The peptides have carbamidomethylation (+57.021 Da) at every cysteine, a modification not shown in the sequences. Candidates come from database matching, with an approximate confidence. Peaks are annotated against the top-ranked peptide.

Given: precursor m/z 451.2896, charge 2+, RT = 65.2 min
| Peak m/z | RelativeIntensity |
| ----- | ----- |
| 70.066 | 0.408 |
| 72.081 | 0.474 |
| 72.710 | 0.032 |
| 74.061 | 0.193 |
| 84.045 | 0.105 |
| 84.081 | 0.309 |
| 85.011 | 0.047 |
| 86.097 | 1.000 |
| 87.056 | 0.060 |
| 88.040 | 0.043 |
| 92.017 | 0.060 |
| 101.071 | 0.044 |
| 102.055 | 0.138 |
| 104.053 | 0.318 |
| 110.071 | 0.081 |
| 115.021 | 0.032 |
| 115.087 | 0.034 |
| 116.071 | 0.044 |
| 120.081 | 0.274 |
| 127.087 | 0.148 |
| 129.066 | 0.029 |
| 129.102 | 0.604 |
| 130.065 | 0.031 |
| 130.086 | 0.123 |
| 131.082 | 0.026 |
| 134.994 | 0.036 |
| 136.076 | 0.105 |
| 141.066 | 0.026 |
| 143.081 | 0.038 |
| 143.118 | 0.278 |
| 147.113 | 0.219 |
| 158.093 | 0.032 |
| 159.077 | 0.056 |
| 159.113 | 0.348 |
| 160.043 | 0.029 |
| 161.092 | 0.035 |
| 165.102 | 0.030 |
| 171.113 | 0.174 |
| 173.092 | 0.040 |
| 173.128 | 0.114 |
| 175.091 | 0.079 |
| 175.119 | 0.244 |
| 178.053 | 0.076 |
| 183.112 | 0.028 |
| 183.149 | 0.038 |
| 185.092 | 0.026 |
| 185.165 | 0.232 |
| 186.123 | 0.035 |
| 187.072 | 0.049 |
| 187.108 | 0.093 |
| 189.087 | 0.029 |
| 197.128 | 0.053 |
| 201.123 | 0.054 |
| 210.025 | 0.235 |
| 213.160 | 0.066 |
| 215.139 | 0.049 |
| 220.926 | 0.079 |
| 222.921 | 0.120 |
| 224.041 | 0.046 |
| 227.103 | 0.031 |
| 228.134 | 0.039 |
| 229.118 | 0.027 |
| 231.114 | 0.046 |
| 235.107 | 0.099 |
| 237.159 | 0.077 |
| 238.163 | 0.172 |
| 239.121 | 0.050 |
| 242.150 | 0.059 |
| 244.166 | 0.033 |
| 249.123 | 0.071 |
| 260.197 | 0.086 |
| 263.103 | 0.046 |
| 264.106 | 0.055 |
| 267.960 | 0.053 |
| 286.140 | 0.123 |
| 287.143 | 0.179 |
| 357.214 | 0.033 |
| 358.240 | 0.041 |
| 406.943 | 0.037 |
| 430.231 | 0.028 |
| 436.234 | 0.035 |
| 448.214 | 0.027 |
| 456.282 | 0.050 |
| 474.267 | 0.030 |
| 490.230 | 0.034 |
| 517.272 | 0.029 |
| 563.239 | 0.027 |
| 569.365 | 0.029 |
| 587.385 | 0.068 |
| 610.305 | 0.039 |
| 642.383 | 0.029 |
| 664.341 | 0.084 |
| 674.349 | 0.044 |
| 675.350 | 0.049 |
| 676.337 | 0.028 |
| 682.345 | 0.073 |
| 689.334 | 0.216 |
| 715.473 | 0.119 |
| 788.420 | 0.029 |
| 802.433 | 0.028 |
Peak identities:
72.081  imm(V)
84.081  imm(K-NH3)
86.097  imm(L/I)
88.040  imm(D)
129.102  y1-H2O
130.086  y1-NH3
147.113  y1
159.113  a2
187.108  b2
260.197  y2
357.214  internal KDI
358.240  y6^2
430.231  b4
456.282  internal VKDI
569.365  y5-H2O
642.383  b6
715.473  y6
Peptide: SVKDIVLK (confidence 95%)
PTMs: none
Cleavages seen: 4 of 7
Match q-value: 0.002
Residues the ladder does not order: S1-V2, K3-D4, I5-V6

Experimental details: The biological source of the sample is Arabidopsis thaliana. Sample conditions: material: seedlings, GFP immunoprecipitate. The proteins underwent trypsin digestion. Measured on Q Exactive Plus.